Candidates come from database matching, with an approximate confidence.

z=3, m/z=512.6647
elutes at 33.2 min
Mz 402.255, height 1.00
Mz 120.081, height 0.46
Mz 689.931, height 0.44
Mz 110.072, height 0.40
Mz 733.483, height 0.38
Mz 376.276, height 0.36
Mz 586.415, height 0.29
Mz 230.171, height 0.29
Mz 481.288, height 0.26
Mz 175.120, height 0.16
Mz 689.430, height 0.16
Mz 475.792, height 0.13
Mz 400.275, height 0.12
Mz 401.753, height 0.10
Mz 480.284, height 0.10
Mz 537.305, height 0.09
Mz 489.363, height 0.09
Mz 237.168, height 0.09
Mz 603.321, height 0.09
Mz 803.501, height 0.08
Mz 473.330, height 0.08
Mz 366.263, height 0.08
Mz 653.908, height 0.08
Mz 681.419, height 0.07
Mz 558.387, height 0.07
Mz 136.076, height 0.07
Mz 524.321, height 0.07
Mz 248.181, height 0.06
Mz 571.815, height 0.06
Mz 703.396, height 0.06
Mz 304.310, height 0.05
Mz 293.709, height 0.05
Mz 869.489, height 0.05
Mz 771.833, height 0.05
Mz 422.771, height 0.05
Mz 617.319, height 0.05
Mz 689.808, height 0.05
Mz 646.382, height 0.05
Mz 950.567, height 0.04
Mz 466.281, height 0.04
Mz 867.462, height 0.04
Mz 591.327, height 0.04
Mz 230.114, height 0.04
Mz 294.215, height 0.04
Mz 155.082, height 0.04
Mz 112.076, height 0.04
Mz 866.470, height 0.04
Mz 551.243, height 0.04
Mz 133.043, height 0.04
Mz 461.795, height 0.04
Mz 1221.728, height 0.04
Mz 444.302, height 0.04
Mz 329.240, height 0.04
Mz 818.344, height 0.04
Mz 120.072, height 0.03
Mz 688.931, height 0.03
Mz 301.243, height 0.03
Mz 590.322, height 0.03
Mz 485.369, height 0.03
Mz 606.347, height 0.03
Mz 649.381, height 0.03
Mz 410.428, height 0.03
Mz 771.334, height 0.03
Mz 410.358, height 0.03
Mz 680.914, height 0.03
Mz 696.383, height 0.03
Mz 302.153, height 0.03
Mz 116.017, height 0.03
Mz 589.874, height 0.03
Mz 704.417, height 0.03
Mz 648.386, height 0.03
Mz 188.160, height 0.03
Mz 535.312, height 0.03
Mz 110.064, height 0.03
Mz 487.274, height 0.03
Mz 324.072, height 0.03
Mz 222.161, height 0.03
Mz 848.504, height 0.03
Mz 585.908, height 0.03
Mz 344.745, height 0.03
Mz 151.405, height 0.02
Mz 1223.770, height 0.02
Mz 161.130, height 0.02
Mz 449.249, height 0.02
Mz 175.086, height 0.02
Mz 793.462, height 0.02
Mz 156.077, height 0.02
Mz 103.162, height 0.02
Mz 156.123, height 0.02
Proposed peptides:
1. [TMT6plex]-K[TMT6plex]TDFPIK[TMT6plex] [confident, 99%]
Molecular formula: C64[13C]12H125N12[15N]3O17
Monoisotopic mass: 1534.9691 Da
Mass error: +2.0 ppm
Explained intensity: 43%
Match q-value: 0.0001
Measured neutral mass: 1534.972 Da
Order taken from the database: none
Fragment annotation: 120.08 [imm(F)], 230.17 [intact tag], 293.71 [y3(2+)], 294.22 [b1(2+)], 344.75 [b2(2+)], 376.28 [y1], 402.26 [b3(2+)], 466.28 [y6-H2O(2+)], 475.79 [b4(2+)], 489.36 [y2], 524.32 [b5(2+)], 586.42 [y3], 733.48 [y4], 803.50 [b3], 848.50 [y5], 950.57 [b4]

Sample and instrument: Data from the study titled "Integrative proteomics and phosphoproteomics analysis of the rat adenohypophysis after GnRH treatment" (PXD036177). Origin (species): Rattus norvegicus. Experimental condition: material: adenohypophysis; multiplexed conditions: negative control and GnRH (gonadorelin) treated. Protease for the digest: trypsin. The spectra come from Q Exactive HF, and fragmentation was by HCD.